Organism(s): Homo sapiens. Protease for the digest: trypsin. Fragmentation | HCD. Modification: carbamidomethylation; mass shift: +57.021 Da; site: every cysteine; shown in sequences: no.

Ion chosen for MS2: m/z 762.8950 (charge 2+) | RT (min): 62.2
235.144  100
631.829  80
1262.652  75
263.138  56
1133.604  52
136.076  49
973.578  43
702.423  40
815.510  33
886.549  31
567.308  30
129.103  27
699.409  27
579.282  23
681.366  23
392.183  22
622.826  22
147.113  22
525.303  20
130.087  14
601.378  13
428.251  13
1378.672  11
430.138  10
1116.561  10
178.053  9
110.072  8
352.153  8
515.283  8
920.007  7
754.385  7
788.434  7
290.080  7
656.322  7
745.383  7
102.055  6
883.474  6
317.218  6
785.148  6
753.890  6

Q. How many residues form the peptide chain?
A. Peptide length = 13 residues.

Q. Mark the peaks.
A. 147.113 [y1 +K] | 317.218 [y3 +GL] | 601.378 [y5 +QR] | 702.423 [y6 +T] | 815.510 [y7 +L] | 886.549 [y8 +A] | 973.578 [y9 +S] | 1133.604 [y10 +C] | 567.308 [y10++] | 1262.652 [y11 +E] | 631.829 [y11++] | 681.366 [y12++ +V] | 263.138 [b2 +YV] | 392.183 [b3 +E] | 1378.672 [b12] | 129.103 [y1-H2O] | 130.087 [y1-NH3] | 622.826 [y11-H2O++] | 235.144 [a2] | 753.890 [precursor-H2O++] | 754.385 [precursor-NH3++] | 290.080 [internal-EC] | 102.055 [imm. E] | 136.076 [imm. Y]

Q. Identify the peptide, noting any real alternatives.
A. YVECSALTQRGLK
Conf.: almost certain

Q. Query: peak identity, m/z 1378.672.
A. m/z: 1378.672 | Ion: b12 | Description: the first 12 residues (YVECSALTQRGL), charge 1+

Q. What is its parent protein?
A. Isoform 1 of Cell division control protein 42 homolog (CDC42, P60953-1), residues 154 to 166.

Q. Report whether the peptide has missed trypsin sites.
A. Yes; the enzyme missed 1, after R10.